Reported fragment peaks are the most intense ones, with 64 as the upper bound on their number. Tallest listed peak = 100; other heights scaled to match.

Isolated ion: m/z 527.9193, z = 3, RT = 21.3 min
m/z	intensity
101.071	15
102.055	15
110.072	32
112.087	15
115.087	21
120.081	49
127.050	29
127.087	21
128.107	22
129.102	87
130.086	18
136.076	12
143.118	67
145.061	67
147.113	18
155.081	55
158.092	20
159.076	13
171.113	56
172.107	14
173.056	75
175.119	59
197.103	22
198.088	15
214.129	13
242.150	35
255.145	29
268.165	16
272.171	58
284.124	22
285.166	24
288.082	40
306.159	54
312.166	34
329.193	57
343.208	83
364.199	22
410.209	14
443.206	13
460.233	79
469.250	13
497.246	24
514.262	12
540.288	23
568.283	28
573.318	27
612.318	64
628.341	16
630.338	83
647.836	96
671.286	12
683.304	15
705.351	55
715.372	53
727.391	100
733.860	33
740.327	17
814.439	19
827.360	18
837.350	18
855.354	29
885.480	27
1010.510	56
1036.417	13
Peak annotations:
175.119	y(1) +R
272.171	y(2) +P
329.193	y(3) +G
460.233	y(4) +M
573.318	y(5) +L
630.338	y(6) +G
727.391	y(7) +P
364.199	y(7)++
1010.510	y(10) +PGE
612.318	y(12)++ +GR
647.836	y(13)++ +A
705.351	y(14)++ +D
733.860	y(15)++ +G
173.056	b(2) +N(+0.98)G
288.082	b(3) +D
855.354	b(9)
158.092	y(1)-NH3
255.145	y(2)-NH3
312.166	y(3)-NH3
443.206	y(4)-NH3
497.246	y(10)-NH3++
837.350	b(9)-H2O
145.061	a(2)
827.360	a(9)
127.087	internal PG-CO
143.118	internal GL-CO
155.081	internal PG
171.113	internal GL
214.129	internal GR
268.165	internal PGL
284.124	internal PGE
285.166	internal AGR
102.055	imm. E
112.087	imm. R-NH3
Shortlist:
1) N(+0.98)GDAGRPGEPGLMGPR [0.99]
Modified residues: deamidation on N1
Cleavages seen: 12 of 15
Protein match: Collagen alpha-2(I) chain (COL1A2, P08123)
Protein positions: 435-450
Measured neutral mass: 1580.736 Da

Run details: The biological source of the sample is Homo sapiens. Sample conditions: strain: normal human dermal fibroblasts (primary); material: cell culture supernatant (secreted proteins); treatment: untreated control; method: label-free DDA, Q Exactive. Fragmented using HCD.